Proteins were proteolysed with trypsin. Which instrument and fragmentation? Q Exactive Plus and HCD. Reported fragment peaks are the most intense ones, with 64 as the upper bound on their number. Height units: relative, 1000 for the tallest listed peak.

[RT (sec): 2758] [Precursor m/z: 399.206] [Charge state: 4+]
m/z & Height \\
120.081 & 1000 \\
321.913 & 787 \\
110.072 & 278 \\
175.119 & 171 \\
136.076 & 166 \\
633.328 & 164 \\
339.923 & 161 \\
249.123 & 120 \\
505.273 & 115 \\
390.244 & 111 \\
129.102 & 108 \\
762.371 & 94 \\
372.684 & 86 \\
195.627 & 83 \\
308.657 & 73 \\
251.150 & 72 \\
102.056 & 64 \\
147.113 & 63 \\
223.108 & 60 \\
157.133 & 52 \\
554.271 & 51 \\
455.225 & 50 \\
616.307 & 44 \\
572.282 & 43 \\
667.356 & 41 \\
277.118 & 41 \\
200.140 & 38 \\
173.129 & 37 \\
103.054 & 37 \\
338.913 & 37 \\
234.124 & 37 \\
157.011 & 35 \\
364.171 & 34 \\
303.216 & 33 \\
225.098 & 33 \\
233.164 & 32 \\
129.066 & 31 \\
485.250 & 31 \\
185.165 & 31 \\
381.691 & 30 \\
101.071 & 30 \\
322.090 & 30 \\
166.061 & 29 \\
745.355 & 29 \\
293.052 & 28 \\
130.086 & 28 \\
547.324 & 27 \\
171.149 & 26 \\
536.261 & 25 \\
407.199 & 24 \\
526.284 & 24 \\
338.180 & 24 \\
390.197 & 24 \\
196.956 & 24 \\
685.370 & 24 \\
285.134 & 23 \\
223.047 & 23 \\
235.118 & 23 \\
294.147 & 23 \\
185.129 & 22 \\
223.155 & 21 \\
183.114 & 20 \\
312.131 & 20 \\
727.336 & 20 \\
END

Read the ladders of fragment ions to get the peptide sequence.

Precursor m/z 399.206, charge 4+, neutral mass 1592.795 Da.

Series: y; read from: C-terminus; start: water plus a proton (19.018):
y1 175.119: +156.101 = R
y2 303.216: +128.097 = K
y3 390.244: +87.028 = S
y4 505.273: +115.029 = D
y5 633.328: +128.055 = Q
y6 762.371: +129.043 = E
Remaining mass between the last y ion and MH+: 831.43 = a gap, left open

Stepping through the b ions from the N-terminus, beginning from a proton (1.007):
b(n) 485.250: +484.243 = a gap, left open
b(n) 572.282: +87.032 = S
b(n) 685.370: +113.088 = L/I

From b 685.370, y 762.371 and the neutral mass: 147.07 = F

These singly charged ions give only part of the sequence: [gap 484.243]SLFEQDSKR. L is written for L/I.

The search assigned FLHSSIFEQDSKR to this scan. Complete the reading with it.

FLHS accounts for the 484.243 gap (calc. 484.243).
Calculated mass 1592.795 Da; observed 1592.795 Da.

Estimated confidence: 99%
Ion assignments:
* 101.071 = imm Q
* 102.056 = imm E
* 110.072 = imm H
* 120.081 = imm F
* 175.119 = y1+
* 195.627 = y3++
* 223.155 = int(LH-CO)
* 225.098 = int(HS)
* 233.164 = a2+
* 234.124 = b4-H2O++
* 249.123 = int(FE-CO)
* 251.150 = int(LH)
* 277.118 = int(FE)
* 303.216 = y2+
* 308.657 = y5-NH3++
* 312.131 = int(HSS)
* 338.180 = int(LHS)
* 372.684 = y6-H2O++
* 381.691 = y6++
* 390.244 = y3+
* 455.225 = y7++
* 485.250 = b4+
* 505.273 = y4+
* 536.261 = b9-H2O++
* 554.271 = b5-H2O+
* 572.282 = b5+
* 616.307 = y5-NH3+
* 633.328 = y5+
* 667.356 = b6-H2O+
* 685.370 = b6+
* 745.355 = y6-NH3+
* 762.371 = y6+